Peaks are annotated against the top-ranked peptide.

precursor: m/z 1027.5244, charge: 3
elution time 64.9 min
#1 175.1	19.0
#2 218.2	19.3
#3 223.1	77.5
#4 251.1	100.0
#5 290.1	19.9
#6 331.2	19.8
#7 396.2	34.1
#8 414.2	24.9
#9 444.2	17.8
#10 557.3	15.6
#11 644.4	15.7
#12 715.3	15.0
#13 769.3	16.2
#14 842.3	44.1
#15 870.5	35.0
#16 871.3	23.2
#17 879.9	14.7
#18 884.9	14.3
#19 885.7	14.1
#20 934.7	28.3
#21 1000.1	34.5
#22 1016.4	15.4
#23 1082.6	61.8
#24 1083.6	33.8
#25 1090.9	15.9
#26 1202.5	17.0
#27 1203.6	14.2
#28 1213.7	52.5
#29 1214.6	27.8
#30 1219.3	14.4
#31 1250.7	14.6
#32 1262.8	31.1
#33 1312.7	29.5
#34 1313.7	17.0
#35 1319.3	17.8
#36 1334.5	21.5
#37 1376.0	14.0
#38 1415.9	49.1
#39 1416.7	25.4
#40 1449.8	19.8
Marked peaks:
| m/z | ion |
|---|---|
| 218.2 | y2 +AK |
| 331.2 | y3 +L |
| 444.2 | y4 +L |
| 557.3 | y5 +I |
| 870.5 | y8 +TPD |
| 1082.6 | y10 +PD |
| 1213.7 | y11 +M |
| 1312.7 | y12 +V |
| 1449.8 | y13 +H |
| 1090.9 | y20 2+ |
| 1219.3 | y22 2+ +AW |
| 1334.5 | y24 2+ +TE |
| 1415.9 | y25 2+ +Y |
| 251.1 | b2 +HL |
| 414.2 | b3 +Y |
| 644.4 | b5 +TE |
| 715.3 | b6 +A |
| 1016.4 | b8 +WD |
| 1202.5 | b10 +AD |
| 884.9 | b15 2+ |
| 934.7 | b16 2+ +V |
| 1000.1 | b17 2+ +M |
| 1262.8 | b22 2+ |
| 842.3 | b22 3+ |
| 1319.3 | b23 2+ +I |
| 879.9 | b23 3+ |
| 1376.0 | b24 2+ +L |
| 396.2 | b3-H2O |
| 223.1 | a2 |
| 1083.6 | y10 isotope |
| 1203.6 | b10 isotope |
| 1214.6 | y11 isotope |
| 1313.7 | y12 isotope |
What it could be: {"HLYTEAWDADKTSIHVMPDTPDILLAK": 0.90}
Modifications: none
Chemical formula: C139H214N34O43S
Precursor error: +6.1 ppm
Share of listed intensity explained: 88%
Taxon: Homo sapiens
Measured neutral mass: 3079.551 Da
Order not shown by the fragments: H1-L2, T4-E5, A9-D10, K11-I14, P18-D19, T20-D22, A26-K27

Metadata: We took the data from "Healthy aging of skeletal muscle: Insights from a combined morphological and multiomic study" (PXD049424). Sample from Homo sapiens. The digesting enzyme was trypsin. Instrument used: Orbitrap Fusion Lumos. Fragmentation used: HCD. Low-resolution MS/MS; allow 0.5 m/z on fragment masses.